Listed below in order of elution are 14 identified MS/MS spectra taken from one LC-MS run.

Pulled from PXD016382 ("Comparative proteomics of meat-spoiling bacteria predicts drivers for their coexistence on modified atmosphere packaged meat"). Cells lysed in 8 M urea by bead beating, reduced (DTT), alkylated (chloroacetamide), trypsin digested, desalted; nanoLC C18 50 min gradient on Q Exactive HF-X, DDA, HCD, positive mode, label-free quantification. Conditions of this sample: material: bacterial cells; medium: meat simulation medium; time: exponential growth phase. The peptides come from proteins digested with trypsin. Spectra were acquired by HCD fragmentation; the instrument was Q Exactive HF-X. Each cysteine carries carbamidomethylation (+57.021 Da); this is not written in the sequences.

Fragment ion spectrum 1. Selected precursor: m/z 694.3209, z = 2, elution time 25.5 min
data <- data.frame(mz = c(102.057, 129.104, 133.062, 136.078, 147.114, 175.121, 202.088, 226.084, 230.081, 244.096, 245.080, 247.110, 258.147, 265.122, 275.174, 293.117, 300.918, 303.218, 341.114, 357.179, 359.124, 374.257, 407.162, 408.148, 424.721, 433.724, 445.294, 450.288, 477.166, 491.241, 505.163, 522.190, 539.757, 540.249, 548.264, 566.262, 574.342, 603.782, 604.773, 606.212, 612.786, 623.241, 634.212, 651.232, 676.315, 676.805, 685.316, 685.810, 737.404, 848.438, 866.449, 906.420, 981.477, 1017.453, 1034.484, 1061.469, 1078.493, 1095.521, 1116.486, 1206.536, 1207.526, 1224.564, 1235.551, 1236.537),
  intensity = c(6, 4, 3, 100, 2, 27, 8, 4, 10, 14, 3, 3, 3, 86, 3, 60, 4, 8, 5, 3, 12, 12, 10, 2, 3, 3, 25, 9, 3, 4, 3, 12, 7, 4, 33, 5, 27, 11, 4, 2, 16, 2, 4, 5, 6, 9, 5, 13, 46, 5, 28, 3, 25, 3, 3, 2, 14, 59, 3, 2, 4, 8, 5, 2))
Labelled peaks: immonium E at 102.057 | immonium Y at 136.078 | y_1+ at 175.121 | int EN-H2O at 226.084 | int ND at 230.081 | int EN at 244.096 | int DE at 245.080 | a_2+ at 265.122 | b_2+ at 293.117 | y_2+ at 303.218 | int END-H2O at 341.114 | int END at 359.124 | y_3+ at 374.257 | b_3+ at 407.162 | int DEY at 408.148 | y_7-H2O++ at 424.721 | y_7++ at 433.724 | y_4+ at 445.294 | y_8++ at 491.241 | b_4-NH3+ at 505.163 | b_4+ at 522.190 | y_9-NH3++ at 539.757 | y_9++ at 548.264 | y_5+ at 574.342 | y_10-H2O++ at 603.782 | y_10++ at 612.786 | a_5+ at 623.241 | b_5-NH3+ at 634.212 | b_5+ at 651.232 | parent-H2O++ at 685.316 | parent-NH3++ at 685.810 | y_6+ at 737.404 | y_7-H2O+ at 848.438 | y_7+ at 866.449 | y_8+ at 981.477 | y_9-NH3+ at 1078.493 | y_9+ at 1095.521 | y_10+ at 1224.564
Likeliest peptide: YENDEYEAAKR
Assignment confidence: near certain
Explained intensity: 88%
Protein: Stage 0 sporulation family protein (RAK27_12015, A0AAW9K0I5)
Taxon: Carnobacterium maltaromaticum
Order taken from the database: none

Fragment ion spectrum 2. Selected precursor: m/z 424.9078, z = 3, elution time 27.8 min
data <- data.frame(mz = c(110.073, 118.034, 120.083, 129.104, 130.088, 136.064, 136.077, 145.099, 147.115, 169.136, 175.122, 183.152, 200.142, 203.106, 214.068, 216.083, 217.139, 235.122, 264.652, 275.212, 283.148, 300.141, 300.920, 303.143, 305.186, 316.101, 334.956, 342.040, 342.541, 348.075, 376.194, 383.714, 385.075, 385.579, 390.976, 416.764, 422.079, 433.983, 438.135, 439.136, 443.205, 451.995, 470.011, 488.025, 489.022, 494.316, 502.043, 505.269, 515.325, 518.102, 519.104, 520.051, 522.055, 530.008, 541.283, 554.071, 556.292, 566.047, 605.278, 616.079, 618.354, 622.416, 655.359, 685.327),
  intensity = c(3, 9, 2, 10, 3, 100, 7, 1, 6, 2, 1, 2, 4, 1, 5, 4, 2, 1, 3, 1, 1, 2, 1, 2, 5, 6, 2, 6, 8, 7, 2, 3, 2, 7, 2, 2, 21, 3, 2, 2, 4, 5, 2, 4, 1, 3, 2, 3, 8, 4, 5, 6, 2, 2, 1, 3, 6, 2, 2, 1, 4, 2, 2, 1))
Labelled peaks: y_1-H2O+ at 129.104 | y_1-NH3+ at 130.088 | y_1+ at 147.115 | y_2+ at 275.212 | b_4+ at 443.205 | y_4+ at 505.269 | b_5+ at 556.292 | y_5+ at 618.354 | b_6+ at 655.359
Likeliest peptide: GRNDLVIDDKK
Assignment confidence: very likely
Explained intensity: 12%
Order taken from the database: G1-D4

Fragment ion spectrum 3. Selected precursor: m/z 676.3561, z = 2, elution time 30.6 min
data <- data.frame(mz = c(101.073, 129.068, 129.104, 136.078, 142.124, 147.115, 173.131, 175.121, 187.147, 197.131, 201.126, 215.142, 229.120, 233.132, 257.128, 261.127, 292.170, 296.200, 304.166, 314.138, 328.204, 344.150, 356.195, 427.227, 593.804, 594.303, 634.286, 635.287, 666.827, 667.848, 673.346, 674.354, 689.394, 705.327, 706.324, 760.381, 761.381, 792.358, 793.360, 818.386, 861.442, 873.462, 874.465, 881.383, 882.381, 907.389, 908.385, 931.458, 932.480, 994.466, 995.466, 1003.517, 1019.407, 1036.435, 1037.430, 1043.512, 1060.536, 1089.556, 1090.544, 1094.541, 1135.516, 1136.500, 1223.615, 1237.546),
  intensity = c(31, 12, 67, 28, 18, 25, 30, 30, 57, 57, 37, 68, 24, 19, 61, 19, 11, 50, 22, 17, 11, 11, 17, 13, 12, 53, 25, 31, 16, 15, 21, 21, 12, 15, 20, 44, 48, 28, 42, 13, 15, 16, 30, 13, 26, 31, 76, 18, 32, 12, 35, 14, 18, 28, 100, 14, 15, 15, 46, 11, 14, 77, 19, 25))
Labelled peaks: immonium Q at 101.073 | y_1-H2O+ at 129.104 | immonium Y at 136.078 | y_1+ at 147.115 | b_2+ at 292.170 | b_11-H2O++ at 594.303 | parent-NH3++ at 667.848 | y_6+ at 689.394 | y_8+ at 861.442 | y_9+ at 932.480 | y_10-NH3+ at 1043.512 | y_10+ at 1060.536 | y_11+ at 1223.615
Likeliest peptide: KYQAGDLSDQVK
Assignment confidence: very likely
Explained intensity: 18%
Protein: S41 family peptidase (RAK27_17835, A0AAW9JUJ5)
Taxon: Carnobacterium maltaromaticum
Order taken from the database: G5-D6, L7-V11
Likely also present: ITVEDSASENER, charge 2, m/z 675.32; its peaks: y_1+ at 175.121 | b_2+ at 215.142 | y_2+ at 304.166 | y_5+ at 634.286 | y_6+ at 705.327 | y_7+ at 792.358 | y_8+ at 907.389 | y_9+ at 1036.435

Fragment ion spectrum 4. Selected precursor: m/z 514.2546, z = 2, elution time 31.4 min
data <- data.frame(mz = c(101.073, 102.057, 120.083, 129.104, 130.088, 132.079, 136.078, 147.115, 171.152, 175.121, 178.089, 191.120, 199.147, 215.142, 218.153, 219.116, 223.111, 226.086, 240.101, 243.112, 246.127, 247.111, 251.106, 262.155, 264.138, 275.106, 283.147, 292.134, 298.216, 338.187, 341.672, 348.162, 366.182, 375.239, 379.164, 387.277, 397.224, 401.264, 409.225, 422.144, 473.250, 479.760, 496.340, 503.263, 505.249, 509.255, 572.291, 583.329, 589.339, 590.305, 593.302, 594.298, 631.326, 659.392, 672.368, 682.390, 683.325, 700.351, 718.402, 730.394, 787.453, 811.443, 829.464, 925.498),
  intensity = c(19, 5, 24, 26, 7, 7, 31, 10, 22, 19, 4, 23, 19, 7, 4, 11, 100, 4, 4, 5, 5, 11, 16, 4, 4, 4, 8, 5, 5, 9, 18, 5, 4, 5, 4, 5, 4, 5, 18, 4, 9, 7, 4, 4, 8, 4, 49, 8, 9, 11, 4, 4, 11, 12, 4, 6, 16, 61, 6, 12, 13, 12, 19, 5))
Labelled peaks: a_1+ at 101.073 | immonium Y at 136.078 | y_1+ at 175.121 | a_2+ at 264.138 | b_2-NH3+ at 275.106 | b_2+ at 292.134 | y_3+ at 387.277 | b_3-NH3+ at 422.144 | parent-H2O++ at 505.249 | y_5+ at 589.339 | y_6-CH4SO+ at 672.368
Likeliest peptide: QYM[Oxidation]SDIVR
Assignment confidence: very likely
Explained intensity: 14%
Protein: DNA polymerase I (polA, A0AAW9K2K1)
Taxon: Carnobacterium maltaromaticum
Order taken from the database: Q1-Y2, S4-D5, I6-V7

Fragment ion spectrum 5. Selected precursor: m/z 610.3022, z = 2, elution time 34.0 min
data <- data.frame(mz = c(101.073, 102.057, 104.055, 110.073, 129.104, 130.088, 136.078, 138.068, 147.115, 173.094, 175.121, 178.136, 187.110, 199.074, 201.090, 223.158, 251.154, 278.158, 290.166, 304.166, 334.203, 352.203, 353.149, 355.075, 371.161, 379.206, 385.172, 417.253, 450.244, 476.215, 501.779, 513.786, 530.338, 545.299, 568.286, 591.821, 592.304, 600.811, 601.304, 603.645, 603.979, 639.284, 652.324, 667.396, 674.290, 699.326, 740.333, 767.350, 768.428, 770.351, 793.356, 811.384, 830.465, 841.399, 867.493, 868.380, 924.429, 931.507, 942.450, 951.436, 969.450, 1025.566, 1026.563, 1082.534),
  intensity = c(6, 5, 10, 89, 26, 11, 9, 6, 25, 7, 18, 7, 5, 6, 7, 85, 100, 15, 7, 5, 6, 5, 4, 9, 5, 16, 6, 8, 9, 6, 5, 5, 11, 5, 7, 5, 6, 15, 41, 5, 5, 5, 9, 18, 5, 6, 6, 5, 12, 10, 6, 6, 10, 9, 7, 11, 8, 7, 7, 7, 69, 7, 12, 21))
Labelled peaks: immonium M at 104.055 | immonium H at 110.073 | y_1-H2O+ at 129.104 | y_1-NH3+ at 130.088 | y_1+ at 147.115 | int AT at 173.094 | a_2+ at 223.158 | b_2+ at 251.154 | y_2+ at 278.158 | b_3+ at 352.203 | y_3+ at 379.206 | y_4+ at 450.244 | y_6+ at 652.324 | b_6+ at 699.326 | y_7+ at 767.350 | b_8+ at 841.399 | b_9-H2O+ at 924.429 | b_9+ at 942.450 | y_9-H2O+ at 951.436 | y_9+ at 969.450 | y_10+ at 1082.534
Likeliest peptide: HLTTDMAATMK
Assignment confidence: near certain
Explained intensity: 60%
Order taken from the database: none

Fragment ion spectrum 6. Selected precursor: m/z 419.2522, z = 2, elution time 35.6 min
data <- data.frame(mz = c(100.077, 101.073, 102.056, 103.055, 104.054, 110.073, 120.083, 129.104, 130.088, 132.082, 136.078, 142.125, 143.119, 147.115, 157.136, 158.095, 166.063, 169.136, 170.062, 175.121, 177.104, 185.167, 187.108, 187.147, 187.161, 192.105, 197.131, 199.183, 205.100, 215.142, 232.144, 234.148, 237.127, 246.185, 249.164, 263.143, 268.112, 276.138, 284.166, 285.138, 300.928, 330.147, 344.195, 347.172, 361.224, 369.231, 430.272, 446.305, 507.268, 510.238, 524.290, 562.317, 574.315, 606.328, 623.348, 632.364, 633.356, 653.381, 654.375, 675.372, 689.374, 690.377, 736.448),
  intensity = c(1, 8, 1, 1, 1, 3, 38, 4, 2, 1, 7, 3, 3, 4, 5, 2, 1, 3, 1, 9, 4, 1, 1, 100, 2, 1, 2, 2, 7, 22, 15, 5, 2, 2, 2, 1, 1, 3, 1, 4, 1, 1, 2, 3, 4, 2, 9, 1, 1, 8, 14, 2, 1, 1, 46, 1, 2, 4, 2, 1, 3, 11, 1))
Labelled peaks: immonium Y at 136.078 | y_1-NH3+ at 158.095 | y_1+ at 175.121 | int SV at 187.108 | a_2+ at 187.147 | b_2-H2O+ at 197.131 | b_2+ at 215.142 | int VY at 263.143 | y_3-NH3+ at 344.195 | y_3+ at 361.224 | y_4-NH3+ at 507.268 | y_4+ at 524.290 | y_5-NH3+ at 606.328 | y_6+ at 736.448
Likeliest peptide: TIVYSVR
Assignment confidence: near certain
Explained intensity: 42%
Order taken from the database: S5-V6

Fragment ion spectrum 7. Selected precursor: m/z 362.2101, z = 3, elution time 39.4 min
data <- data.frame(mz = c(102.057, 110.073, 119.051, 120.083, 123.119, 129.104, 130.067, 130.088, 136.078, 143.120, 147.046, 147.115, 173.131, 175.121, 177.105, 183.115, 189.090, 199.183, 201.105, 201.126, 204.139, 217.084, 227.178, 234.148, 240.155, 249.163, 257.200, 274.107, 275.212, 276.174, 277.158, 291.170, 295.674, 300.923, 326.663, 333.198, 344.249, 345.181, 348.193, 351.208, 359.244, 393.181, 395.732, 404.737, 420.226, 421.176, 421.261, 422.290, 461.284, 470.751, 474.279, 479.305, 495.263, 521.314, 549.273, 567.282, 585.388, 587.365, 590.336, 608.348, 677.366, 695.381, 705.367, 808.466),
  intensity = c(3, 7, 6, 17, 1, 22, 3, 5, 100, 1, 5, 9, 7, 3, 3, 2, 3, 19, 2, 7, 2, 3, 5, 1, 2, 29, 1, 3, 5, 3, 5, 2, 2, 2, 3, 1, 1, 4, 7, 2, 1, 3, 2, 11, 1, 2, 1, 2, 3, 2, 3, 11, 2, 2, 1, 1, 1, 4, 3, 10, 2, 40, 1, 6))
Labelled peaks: immonium E at 102.057 | immonium F at 120.083 | y_1-H2O+ at 129.104 | y_1-NH3+ at 130.088 | immonium Y at 136.078 | y_1+ at 147.115 | int LS-CO at 173.131 | int LS-H2O at 183.115 | int SE-CO at 189.090 | int LL-CO at 199.183 | int LS at 201.126 | int SE at 217.084 | int LL at 227.178 | y_4++ at 240.155 | a_2+ at 249.163 | y_2-H2O+ at 257.200 | int SEG at 274.107 | y_2+ at 275.212 | int FK at 276.174 | b_2+ at 277.158 | y_5-H2O++ at 295.674 | int GFK at 333.198 | y_6++ at 348.193 | y_7-H2O++ at 395.732 | y_7++ at 404.737 | int SEGF at 421.176 | y_8++ at 461.284 | y_4+ at 479.305 | y_5-H2O+ at 590.336 | y_5+ at 608.348 | y_6-H2O+ at 677.366 | y_6+ at 695.381 | y_7+ at 808.466
Likeliest peptide: YLLSEGFKK
Assignment confidence: near certain
Explained intensity: 82%
Protein: UDP-N-acetylglucosamine 2-epimerase (Non-hydrolyzing) (wecB, A0AAW9JSX2)
Taxon: Carnobacterium maltaromaticum
Order taken from the database: G6-F7

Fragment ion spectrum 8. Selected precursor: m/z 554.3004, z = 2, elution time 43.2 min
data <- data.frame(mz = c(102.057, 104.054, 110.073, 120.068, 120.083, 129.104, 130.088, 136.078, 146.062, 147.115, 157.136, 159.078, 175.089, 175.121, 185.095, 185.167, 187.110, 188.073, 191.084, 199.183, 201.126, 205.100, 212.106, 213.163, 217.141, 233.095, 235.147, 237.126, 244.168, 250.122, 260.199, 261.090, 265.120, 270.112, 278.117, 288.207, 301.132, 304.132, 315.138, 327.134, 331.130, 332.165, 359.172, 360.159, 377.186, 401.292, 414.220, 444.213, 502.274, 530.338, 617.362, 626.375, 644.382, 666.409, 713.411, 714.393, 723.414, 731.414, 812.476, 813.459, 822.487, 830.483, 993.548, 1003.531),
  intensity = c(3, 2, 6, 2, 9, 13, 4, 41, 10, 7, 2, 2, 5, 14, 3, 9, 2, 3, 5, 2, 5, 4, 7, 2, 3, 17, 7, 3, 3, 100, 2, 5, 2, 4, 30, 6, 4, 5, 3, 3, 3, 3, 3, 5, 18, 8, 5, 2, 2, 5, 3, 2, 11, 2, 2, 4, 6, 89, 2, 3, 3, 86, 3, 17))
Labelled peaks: immonium E at 102.057 | immonium Y at 136.078 | y_1+ at 175.121 | int VS at 187.110 | a_2+ at 250.122 | b_2-NH3+ at 261.090 | b_2+ at 278.117 | y_2+ at 288.207 | int SNE at 331.130 | b_3-H2O+ at 359.172 | b_3-NH3+ at 360.159 | b_3+ at 377.186 | y_3+ at 401.292 | int SNEL at 444.213 | y_4+ at 530.338 | y_5-H2O+ at 626.375 | y_5+ at 644.382 | y_6-NH3+ at 714.393 | y_6+ at 731.414 | y_7-H2O+ at 812.476 | y_7-NH3+ at 813.459 | y_7+ at 830.483 | y_8+ at 993.548
Likeliest peptide: NYVSNELLR
Assignment confidence: near certain
Explained intensity: 69%
Protein: Arginine deiminase (arcA, A0AAW9JM70)
Taxon: Carnobacterium maltaromaticum
Order taken from the database: none

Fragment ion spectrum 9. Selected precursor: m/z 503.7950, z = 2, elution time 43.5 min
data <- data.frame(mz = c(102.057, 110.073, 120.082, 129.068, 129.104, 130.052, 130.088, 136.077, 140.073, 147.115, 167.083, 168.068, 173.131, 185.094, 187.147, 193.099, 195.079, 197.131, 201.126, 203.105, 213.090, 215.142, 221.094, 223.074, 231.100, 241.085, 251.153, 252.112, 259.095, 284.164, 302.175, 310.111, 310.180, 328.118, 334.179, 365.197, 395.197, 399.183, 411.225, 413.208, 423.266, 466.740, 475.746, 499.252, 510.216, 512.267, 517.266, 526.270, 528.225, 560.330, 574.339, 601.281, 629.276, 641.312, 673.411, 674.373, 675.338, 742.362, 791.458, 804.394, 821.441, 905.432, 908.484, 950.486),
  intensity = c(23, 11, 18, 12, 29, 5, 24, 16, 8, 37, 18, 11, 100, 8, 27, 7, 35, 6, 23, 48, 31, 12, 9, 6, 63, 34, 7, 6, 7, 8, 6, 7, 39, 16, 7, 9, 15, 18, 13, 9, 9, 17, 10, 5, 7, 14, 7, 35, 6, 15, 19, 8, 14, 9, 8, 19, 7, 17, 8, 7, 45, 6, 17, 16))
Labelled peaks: immonium Y at 136.077 | a_2+ at 193.099 | b_2+ at 221.094 | b_3+ at 334.179 | y_5+ at 574.339 | y_6+ at 673.411
Likeliest peptide: GYLVTIANR
Assignment confidence: very likely
Explained intensity: 6%
Protein: UDP-glucose 4-epimerase (RAK27_15495, A0AAW9JZH4)
Taxon: Carnobacterium maltaromaticum
Order taken from the database: G1-Y2, T5-R9

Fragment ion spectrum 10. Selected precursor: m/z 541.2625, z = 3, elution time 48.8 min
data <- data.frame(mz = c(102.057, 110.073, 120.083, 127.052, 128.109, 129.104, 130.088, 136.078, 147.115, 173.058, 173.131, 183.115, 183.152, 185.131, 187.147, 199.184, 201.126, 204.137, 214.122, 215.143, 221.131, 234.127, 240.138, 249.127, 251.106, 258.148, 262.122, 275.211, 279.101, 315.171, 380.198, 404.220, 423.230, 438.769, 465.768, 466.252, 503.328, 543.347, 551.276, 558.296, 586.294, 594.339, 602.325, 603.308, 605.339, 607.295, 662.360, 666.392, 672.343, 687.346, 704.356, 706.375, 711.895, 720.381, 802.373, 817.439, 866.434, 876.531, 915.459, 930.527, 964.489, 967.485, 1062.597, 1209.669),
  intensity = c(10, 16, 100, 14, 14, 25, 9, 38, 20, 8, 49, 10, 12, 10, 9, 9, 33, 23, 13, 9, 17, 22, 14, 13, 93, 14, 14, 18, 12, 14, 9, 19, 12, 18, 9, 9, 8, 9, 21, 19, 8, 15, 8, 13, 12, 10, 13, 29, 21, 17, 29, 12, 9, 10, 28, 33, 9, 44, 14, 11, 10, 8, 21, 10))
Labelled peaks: immonium E at 102.057 | immonium H at 110.073 | immonium F at 120.083 | y_1-H2O+ at 129.104 | y_1-NH3+ at 130.088 | immonium Y at 136.078 | y_1+ at 147.115 | y_2+ at 204.137 | a_2+ at 251.106 | b_2+ at 279.101 | y_3-H2O+ at 315.171 | int LEH at 380.198 | y_4+ at 404.220 | y_10++ at 551.276 | y_12++ at 672.343 | y_9+ at 964.489
Likeliest peptide: DYLEHFENGLAEGK
Assignment confidence: very likely
Explained intensity: 37%
Protein: DUF1700 domain-containing protein (RAK27_15335, A0AAW9JWM1)
Taxon: Carnobacterium maltaromaticum
Order taken from the database: D1-Y2, L3-E4, F6-L10, A11-E12
Likely also present: KEAQTFIDTYFEK, charge 3, m/z 540.61; its peaks: b_2+ at 258.148 | y_3+ at 423.230 | b_5+ at 558.296 | y_4+ at 586.294 | y_5+ at 687.346 | y_6+ at 802.373 | y_7+ at 915.459

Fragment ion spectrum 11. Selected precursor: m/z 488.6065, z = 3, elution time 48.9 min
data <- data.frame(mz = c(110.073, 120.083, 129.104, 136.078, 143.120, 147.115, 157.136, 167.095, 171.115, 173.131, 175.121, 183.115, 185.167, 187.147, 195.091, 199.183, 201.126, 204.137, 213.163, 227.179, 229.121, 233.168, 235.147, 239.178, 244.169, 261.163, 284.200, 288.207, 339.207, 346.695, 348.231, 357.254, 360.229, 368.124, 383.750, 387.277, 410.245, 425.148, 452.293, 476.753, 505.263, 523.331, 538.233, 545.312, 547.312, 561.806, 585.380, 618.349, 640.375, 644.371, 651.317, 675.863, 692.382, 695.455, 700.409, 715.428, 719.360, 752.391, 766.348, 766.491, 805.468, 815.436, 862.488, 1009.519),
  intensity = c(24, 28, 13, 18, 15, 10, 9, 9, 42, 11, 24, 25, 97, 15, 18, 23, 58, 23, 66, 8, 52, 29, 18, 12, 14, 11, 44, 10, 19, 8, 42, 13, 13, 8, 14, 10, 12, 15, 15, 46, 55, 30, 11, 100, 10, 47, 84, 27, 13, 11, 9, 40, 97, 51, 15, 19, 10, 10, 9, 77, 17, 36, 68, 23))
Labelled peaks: immonium H at 110.073 | y_1+ at 175.121 | a_2+ at 201.126 | b_2+ at 229.121 | int ILG at 284.200 | y_2+ at 288.207 | int HDD at 368.124 | y_3+ at 387.277 | int GHDD at 425.148 | y_8++ at 476.753 | y_9++ at 505.263 | y_10++ at 561.806 | y_5+ at 585.380 | y_11++ at 618.349 | y_12++ at 675.863 | y_6+ at 700.409 | y_7+ at 815.436 | y_9+ at 1009.519
Likeliest peptide: LDILGHDDPTVIR
Assignment confidence: near certain
Explained intensity: 34%
Order taken from the database: P9-T10

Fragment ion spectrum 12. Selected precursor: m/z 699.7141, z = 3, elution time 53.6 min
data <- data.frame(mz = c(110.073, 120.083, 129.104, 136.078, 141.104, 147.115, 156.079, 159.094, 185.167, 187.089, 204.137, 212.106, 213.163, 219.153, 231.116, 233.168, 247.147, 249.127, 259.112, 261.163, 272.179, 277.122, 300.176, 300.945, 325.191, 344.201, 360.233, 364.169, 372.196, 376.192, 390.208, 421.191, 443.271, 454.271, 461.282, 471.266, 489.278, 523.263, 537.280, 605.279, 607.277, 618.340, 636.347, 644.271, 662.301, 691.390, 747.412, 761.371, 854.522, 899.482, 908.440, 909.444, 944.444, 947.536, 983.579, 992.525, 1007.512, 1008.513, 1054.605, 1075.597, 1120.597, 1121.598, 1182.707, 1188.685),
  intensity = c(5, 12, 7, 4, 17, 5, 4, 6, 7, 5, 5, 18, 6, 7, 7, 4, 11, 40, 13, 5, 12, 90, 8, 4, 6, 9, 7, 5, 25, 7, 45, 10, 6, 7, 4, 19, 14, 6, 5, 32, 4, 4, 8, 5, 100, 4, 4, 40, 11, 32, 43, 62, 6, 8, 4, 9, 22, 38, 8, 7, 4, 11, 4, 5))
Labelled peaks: immonium W at 159.094 | a_2+ at 272.179 | b_2+ at 300.176 | y_7+ at 854.522 | y_16++ at 899.482 | y_17++ at 992.525 | y_9+ at 1054.605 | y_10+ at 1182.707
Likeliest peptide: LWGNEESVKAEPINELLR
Assignment confidence: very likely
Explained intensity: 9%
Protein: Arginine--tRNA ligase (argS, A0AAW9K761)
Taxon: Carnobacterium maltaromaticum
Order taken from the database: G3-V8, A10-E11, P12-R18
Likely also present: EFIVFVGPSGCGK, charge 2, m/z 698.86; its peaks: y_1+ at 147.115 | y_2+ at 204.137 | b_2+ at 277.122 | y_3+ at 364.169 | b_3+ at 390.208 | y_4+ at 421.191 | b_4+ at 489.278 | y_6+ at 605.279 | b_5+ at 636.347 | y_7+ at 662.301 | y_8+ at 761.371 | y_9+ at 908.440 | y_10+ at 1007.512 | y_11+ at 1120.597

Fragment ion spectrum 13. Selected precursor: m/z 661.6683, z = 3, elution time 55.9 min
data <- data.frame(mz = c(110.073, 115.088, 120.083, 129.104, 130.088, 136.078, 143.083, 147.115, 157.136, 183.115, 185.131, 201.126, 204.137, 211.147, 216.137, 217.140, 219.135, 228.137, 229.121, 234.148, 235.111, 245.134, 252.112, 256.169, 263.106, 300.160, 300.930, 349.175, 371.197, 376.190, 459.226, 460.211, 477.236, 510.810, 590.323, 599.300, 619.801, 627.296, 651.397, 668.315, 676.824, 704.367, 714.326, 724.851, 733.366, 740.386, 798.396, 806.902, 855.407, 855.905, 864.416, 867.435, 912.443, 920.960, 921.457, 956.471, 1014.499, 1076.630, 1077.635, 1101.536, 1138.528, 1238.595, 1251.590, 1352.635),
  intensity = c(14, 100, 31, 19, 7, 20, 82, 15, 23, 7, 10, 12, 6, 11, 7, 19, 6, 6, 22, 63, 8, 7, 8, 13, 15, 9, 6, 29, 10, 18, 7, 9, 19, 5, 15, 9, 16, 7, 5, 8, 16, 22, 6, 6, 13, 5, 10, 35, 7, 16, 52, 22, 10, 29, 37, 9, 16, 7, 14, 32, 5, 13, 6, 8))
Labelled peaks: immonium H at 110.073 | a_2+ at 115.088 | immonium F at 120.083 | y_1-H2O+ at 129.104 | y_1-NH3+ at 130.088 | immonium Y at 136.078 | b_2+ at 143.083 | y_1+ at 147.115 | int AL-CO at 157.136 | int AL at 185.131 | int LD-CO at 201.126 | y_2-H2O+ at 216.137 | int LN at 228.137 | int LD at 229.121 | y_2+ at 234.148 | int SF at 235.111 | int NH at 252.112 | b_3+ at 256.169 | int DF at 263.106 | int ALD at 300.160 | y_3+ at 349.175 | b_4+ at 371.197 | int LDF at 376.190 | y_4-H2O+ at 459.226 | y_4-NH3+ at 460.211 | y_4+ at 477.236 | y_5+ at 590.323 | y_10++ at 619.801 | y_11-NH3++ at 668.315 | y_11++ at 676.824 | y_6+ at 704.367 | y_12-NH3++ at 724.851 | y_12++ at 733.366 | y_13-NH3++ at 798.396 | y_13++ at 806.902 | y_14-H2O++ at 855.407 | y_14-NH3++ at 855.905 | y_14++ at 864.416 | y_7+ at 867.435 | y_15-NH3++ at 912.443 | y_15++ at 920.960 | y_15++ iso1 at 921.457 | y_16++ at 956.471 | y_8+ at 1014.499 | y_9+ at 1101.536 | y_10+ at 1238.595 | y_11+ at 1352.635
Likeliest peptide: AALDFLNHSFYNLQDSK
Assignment confidence: near certain
Explained intensity: 88%
Protein: Glucose-6-phosphate isomerase (pgi, A0AAW9K0W1)
Taxon: Carnobacterium maltaromaticum
Order taken from the database: none

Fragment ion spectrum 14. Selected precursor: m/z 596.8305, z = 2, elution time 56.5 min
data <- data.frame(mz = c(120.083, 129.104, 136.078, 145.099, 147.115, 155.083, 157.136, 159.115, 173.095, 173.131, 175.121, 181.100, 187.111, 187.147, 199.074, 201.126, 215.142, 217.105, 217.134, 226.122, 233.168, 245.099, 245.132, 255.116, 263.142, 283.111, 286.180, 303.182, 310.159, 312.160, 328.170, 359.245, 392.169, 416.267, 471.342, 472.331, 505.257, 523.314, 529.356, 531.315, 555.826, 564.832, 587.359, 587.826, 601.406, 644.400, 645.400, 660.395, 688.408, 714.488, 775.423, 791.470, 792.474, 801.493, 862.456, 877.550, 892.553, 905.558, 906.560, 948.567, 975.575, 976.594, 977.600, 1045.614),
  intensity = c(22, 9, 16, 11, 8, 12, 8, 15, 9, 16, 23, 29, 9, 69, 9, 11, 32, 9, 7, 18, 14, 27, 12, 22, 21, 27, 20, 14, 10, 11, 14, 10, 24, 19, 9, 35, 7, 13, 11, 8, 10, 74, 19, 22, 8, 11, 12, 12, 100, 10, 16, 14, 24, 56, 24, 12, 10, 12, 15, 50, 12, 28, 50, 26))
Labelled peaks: immonium F at 120.083 | y_1+ at 175.121 | b_2-CH4SO+ at 181.100 | a_2+ at 217.105 | b_2+ at 245.099 | b_3-CH4SO+ at 328.170 | y_3+ at 359.245 | b_3+ at 392.169 | y_4+ at 472.331 | b_4+ at 505.257 | y_9++ at 523.314 | parent-CH4SO++ at 564.832 | y_5+ at 587.359 | parent-H2O++ at 587.826 | y_6+ at 688.408 | y_7+ at 801.493 | y_8+ at 948.567 | y_9+ at 1045.614
Likeliest peptide: M[Oxidation]PFITDILAR
Assignment confidence: near certain
Explained intensity: 43%
Order taken from the database: L8-A9
Likely also present: ESLSDMILGAR, charge 2, m/z 596.31; its peaks: y_3+ at 303.182 | y_4+ at 416.267 | y_5+ at 529.356 | y_6+ at 660.395 | y_7+ at 775.423 | y_8+ at 862.456